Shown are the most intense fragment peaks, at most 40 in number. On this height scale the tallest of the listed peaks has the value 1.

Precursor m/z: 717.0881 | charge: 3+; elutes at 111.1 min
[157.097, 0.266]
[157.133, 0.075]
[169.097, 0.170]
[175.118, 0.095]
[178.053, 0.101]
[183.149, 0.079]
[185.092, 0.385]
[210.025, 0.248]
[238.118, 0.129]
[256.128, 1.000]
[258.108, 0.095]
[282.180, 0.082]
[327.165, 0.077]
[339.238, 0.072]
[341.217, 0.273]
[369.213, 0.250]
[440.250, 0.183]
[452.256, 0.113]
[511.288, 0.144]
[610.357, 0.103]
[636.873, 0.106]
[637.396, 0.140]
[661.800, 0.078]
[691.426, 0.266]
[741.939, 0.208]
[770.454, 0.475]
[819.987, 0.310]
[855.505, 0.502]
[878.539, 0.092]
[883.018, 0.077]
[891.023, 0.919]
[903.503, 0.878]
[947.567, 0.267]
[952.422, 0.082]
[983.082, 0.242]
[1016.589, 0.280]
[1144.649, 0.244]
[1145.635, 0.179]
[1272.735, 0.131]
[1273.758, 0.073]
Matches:
* SPAIAAVGPIKQLPDFKQIR (prob. 99%)
Explained intensity: 85%
Bond coverage: 13 of 19
Species: Homo sapiens
Neutral mass: 2148.242 Da
Order not shown by the fragments: S1-P2, P9-I10, P14-D15, F16-I19
Assigned peaks: 175.118 (y1 +R) | 691.426 (y5) | 903.503 (y7 +PD) | 452.256 (y7^2) | 1016.589 (y8 +L) | 1144.649 (y9 +Q) | 1272.735 (y10 +K) | 636.873 (y10^2) | 741.939 (y12^2 +PI) | 770.454 (y13^2 +G) | 819.987 (y14^2 +V) | 855.505 (y15^2 +A) | 891.023 (y16^2 +A) | 947.567 (y17^2 +I) | 983.082 (y18^2 +A) | 185.092 (b2 +SP) | 256.128 (b3 +A) | 369.213 (b4 +I) | 440.250 (b5 +A) | 511.288 (b6 +A) | 610.357 (b7 +V) | 238.118 (b3-H2O) | 157.097 (a2) | 341.217 (a4) | 169.097 (internal-PA) | 282.180 (internal-PAI) | 339.238 (internal-PIK)

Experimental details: Species listed for the study: Homo sapiens and Mus musculus. Proteins were subjected to digestion with trypsin. Instrument: Q Exactive.